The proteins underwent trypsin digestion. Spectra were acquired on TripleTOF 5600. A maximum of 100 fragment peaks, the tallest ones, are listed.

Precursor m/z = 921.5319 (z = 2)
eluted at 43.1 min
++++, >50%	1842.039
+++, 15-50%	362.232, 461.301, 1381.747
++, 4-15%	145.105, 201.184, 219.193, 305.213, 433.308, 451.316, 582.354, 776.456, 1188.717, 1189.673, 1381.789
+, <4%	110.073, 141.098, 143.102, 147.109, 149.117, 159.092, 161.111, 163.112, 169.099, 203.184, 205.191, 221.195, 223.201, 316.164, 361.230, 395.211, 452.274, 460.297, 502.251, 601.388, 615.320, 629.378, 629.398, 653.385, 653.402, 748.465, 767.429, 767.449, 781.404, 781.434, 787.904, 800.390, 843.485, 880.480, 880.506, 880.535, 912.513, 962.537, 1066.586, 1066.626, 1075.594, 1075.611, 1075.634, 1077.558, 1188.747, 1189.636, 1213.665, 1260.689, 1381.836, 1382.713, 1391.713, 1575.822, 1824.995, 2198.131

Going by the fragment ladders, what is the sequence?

The neutral mass is 1841.049 Da for the 2+ precursor at m/z 921.5319.

y ions read from the C-terminal end; the starting point is water plus a proton (19.018):
y1 451.316: +432.298 = K(+304.21)
y2 582.354: +131.038 = M
y3 653.402: +71.048 = A
y4 767.449: +114.047 = N
y5 880.535: +113.086 = L/I
y7 1213.665: +333.130 = possibly F + W, or M(+15.99) + W
y9 1381.747: +168.082 = possibly A + P
Step from the final y ion to the whole peptide (MH+): 460.31 = possibly R, or G + V, after taking off the terminal +304.21

b series read N-terminus first; origin at a proton (1.007):
b1 362.232: +361.225 = G with the terminal +304.21
b2 461.301: +99.069 = V
b4 629.398: +168.097 = possibly A + P
b5 776.456: +147.058 = F
b6 962.537: +186.081 = W
b7 1075.634: +113.097 = L/I
b8 1189.673: +114.039 = N
From: last b ion; to: whole peptide (MH+ - H2O); difference: 634.37 = a stretch that the mass alone does not identify

So far the sequence reads [iTRAQ8plex]-GV[gap 168.097]FWLNAMK[iTRAQ8plex], with masses in place of the unread parts. L = Leu or Ile.

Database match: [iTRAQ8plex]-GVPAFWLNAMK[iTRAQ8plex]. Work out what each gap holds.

The gap of 168.097 is PA, calculated 168.090.
The whole peptide comes to 1841.048 Da, against 1841.049 measured.

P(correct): 0.99
Matched peaks:
m/z 159.092: imm(W)
m/z 305.213: whole tag
m/z 316.164: int(PAF)
m/z 362.232: b1
m/z 433.308: a2
m/z 451.316: y1
m/z 461.301: b2
m/z 582.354: y2
m/z 629.398: b4
m/z 653.402: y3
m/z 748.465: a5
m/z 767.449: y4
m/z 776.456: b5
m/z 880.535: y5
m/z 912.513: prec-H2O²⁺
m/z 962.537: b6
m/z 1066.586: y6
m/z 1075.634: b7
m/z 1189.673: b8
m/z 1213.665: y7
m/z 1260.689: b9
m/z 1381.747: y9
m/z 1842.039: prec